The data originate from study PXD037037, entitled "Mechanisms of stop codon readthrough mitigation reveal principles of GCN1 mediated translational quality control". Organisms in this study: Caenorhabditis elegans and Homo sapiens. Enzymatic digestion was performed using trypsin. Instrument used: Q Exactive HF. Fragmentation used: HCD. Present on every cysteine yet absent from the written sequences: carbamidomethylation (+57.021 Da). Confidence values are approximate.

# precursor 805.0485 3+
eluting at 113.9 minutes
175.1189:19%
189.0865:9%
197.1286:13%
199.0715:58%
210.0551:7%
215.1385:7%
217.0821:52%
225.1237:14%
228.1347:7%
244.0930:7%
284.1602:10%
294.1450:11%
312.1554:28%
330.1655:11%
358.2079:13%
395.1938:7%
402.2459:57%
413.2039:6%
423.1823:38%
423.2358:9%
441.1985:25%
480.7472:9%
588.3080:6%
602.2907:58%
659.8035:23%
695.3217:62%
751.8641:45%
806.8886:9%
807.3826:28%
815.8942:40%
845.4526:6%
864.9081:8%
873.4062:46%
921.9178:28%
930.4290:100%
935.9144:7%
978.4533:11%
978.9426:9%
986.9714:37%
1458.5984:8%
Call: [-17.0265]-QLSELNDQLADNEDRTADVQR (very high, 99%)
Modified residues: cyclisation to pyroglutamate on the N-terminus | Share of listed intensity explained: 89% | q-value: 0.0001 | Protein's organism: Caenorhabditis elegans | Order taken from the database: Q1-L2, N12-E13, R15-T16, A17-D18, V19-Q20
Fragment assignments:
* 175.1189 = y(1)
* 402.2459 = y(3)
* 588.3080 = y(5)
* 845.4526 = y(7)
* 423.2358 = y(7)++
* 480.7472 = y(8)++
* 602.2907 = y(10)++
* 659.8035 = y(11)++
* 695.3217 = y(12)++
* 751.8641 = y(13)++
* 815.8942 = y(14)++
* 873.4062 = y(15)++
* 930.4290 = y(16)++
* 986.9714 = y(17)++
* 225.1237 = b(2)
* 312.1554 = b(3)
* 441.1985 = b(4)
* 806.8886 = y(14)-H2O++
* 807.3826 = y(14)-NH3++
* 921.9178 = y(16)-NH3++
* 978.4533 = y(17)-NH3++
* 294.1450 = b(3)-H2O
* 197.1286 = a(2)
* 284.1602 = a(3)
* 413.2039 = a(4)
* 189.0865 = SE-CO internal
* 199.0715 = SE-H2O internal
* 217.0821 = SE internal
* 228.1347 = LN internal
* 244.0930 = DQ internal
* 330.1655 = LSE internal